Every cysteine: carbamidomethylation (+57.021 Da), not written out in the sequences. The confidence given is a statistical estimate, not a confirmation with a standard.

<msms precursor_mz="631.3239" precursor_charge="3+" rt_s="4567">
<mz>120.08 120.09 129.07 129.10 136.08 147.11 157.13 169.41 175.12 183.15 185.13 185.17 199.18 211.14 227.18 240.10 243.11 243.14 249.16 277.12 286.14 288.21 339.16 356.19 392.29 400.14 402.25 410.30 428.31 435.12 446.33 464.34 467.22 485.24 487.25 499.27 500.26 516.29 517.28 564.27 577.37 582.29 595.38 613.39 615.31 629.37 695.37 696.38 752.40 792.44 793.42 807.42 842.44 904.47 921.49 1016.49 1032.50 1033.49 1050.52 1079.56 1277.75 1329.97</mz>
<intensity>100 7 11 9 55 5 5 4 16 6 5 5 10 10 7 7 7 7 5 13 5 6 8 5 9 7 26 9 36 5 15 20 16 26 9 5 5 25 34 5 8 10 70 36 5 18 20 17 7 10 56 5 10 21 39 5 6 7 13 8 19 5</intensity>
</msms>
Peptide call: QNLEPLFEQ[+0.9840]YINNLR
Chance of being right: 85%
Alternative assignments: none
Modifications: deamidation on Q9; Chemical formula: C85H130N22O27; Calculated mass: 1890.9476 Da; Order not fixed by the main ion series: Q1-N2
Fragment matches: 175.12 (y1), 288.21 (y2), 402.25 (y3), 516.29 (y4), 629.37 (y5), 792.44 (y6), 921.49 (y7), 1050.52 (y8), 243.11 (b2), 356.19 (b3), 485.24 (b4), 582.29 (b5), 695.37 (b6), 842.44 (b7), 499.27 (y4-17), 1032.50 (y8-18), 1033.49 (y8-17), 339.16 (b3-17), 467.22 (b4-18), 564.27 (b5-18), 183.15 (PL-28 internal), 211.14 (PL internal), 243.14 (LE internal), 277.12 (FE internal), 487.25 (EPLF internal), 120.08 (immonium F), 136.08 (immonium Y)

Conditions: The sample under study is from Homo sapiens. FFPE kidney sections; glomeruli laser-microdissected, heat-extracted in Tris/zwittergent, reduced (TCEP), alkylated, trypsin/LysC digested; nanoLC C18 80-min gradient, DDA on Orbitrap Exploris 480 or Q Exactive HF. Sample conditions: material: laser-microdissected glomeruli (FFPE kidney biopsy). Enzymatic digestion was performed using trypsin.